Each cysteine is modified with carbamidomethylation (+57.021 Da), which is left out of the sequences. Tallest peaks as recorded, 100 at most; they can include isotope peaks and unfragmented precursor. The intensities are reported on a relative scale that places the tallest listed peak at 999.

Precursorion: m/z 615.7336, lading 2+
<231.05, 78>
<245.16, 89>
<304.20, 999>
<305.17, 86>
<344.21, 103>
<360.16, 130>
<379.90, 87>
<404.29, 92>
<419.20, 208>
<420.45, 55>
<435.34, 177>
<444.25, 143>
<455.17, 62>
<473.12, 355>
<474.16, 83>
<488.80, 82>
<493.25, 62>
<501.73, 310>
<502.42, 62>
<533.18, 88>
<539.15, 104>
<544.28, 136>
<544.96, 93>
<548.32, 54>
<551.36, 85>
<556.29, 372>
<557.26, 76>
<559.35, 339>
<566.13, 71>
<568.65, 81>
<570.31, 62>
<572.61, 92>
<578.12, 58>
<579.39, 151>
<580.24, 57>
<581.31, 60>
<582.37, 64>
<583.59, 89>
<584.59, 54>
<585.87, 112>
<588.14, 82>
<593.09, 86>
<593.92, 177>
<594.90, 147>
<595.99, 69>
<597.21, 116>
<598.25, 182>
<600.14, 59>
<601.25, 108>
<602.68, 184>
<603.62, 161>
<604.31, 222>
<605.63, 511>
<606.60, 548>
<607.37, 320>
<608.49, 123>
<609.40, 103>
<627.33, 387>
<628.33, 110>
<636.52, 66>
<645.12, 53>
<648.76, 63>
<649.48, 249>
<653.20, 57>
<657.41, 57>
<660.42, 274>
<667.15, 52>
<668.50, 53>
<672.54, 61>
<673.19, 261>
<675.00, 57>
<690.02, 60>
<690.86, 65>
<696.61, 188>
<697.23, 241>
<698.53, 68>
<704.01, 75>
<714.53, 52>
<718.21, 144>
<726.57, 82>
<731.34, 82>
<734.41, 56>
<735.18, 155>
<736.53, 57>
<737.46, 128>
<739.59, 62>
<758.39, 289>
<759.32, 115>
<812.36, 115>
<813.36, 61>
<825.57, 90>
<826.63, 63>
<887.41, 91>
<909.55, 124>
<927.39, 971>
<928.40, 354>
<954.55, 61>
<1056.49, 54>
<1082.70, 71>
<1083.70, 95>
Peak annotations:
304.20 → y2
927.39 → b8
606.60 → precursor-H2O^2
627.33 → y5
556.29 → y4
473.12 → b4
928.40 → b8 M+1
559.35 → y9^2
501.73 → y8^2
758.39 → y6
604.31 → b5
419.20 → y3
444.25 → y7^2
759.32 → y6 M+1
812.36 → b7
628.33 → y5 M+1
344.21 → b3
887.41 → y7
379.90 → y6^2
474.16 → b4 M+1
557.26 → y4 M+1
455.17 → b4-H2O
813.36 → b7 M+1
1056.49 → b9
Sequences that fit:
1) [Acetyl]-ADDEMAHDER: almost certain, 99%
Chemical formula: C47H71N15O22S
Bonds covered: 9 of 9
Protein: RNA-binding protein 8A (CHLRE_12g526750v5, A8J5G1)
Position in protein: 2-11
Taxon: Chlamydomonas reinhardtii
Precursor neutral mass: 1229.453 Da

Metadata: Organism(s): Chlamydomonas reinhardtii. The sample: run type: fraction series; strain: UTEX 2337 (cell wall-less); material: whole cells; extract: nuclear extract (CelLytic PN kit); method: size exclusion fractionation (BioSep-SEC-s4000), Orbitrap Fusion; fraction: 34. The proteins were cleaved with trypsin. The fragment scans are low resolution (about ±0.5 m/z).